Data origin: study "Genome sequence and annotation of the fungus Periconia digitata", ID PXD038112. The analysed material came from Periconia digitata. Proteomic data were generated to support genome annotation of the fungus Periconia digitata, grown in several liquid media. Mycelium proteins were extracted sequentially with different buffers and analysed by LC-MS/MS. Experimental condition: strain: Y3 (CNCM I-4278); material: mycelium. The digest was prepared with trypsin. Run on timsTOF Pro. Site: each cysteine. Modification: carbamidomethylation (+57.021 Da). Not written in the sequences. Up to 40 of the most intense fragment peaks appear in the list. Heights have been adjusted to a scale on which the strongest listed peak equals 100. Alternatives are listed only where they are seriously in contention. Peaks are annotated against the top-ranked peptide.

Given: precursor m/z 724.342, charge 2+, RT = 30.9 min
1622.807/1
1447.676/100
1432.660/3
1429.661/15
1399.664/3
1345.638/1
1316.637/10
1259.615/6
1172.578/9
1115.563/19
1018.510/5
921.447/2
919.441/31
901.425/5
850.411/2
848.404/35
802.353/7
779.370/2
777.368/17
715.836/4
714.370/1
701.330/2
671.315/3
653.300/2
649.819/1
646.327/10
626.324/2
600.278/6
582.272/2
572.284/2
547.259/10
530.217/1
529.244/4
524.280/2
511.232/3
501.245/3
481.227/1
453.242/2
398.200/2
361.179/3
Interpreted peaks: 361.179 y(3) | 501.245 y(9)-17^2+ | 511.232 b(6)-18 | 529.244 b(6) | 547.259 y(4) | 572.284 a(7) | 582.272 b(7)-18 | 600.278 b(7) | 646.327 y(5) | 649.819 y(13)-18^2+ | 653.300 b(8)-18 | 671.315 b(8) | 777.368 y(6) | 802.353 b(9) | 848.404 y(7) | 901.425 b(10) | 919.441 y(8) | 1018.510 y(9) | 1115.563 y(10) | 1172.578 y(11) | 1259.615 y(12) | 1316.637 y(13) | 1447.676 prec
Proposed peptides:
#1 MGSGPVAAMVWEGR | secure
Molecular formula: C62H98N18O18S2; Intensity explained: 87%; Bond coverage: 11 of 13; Species: Periconia digitata; Precursor neutral mass: 1446.669 Da; Termini: one end was not made by the enzyme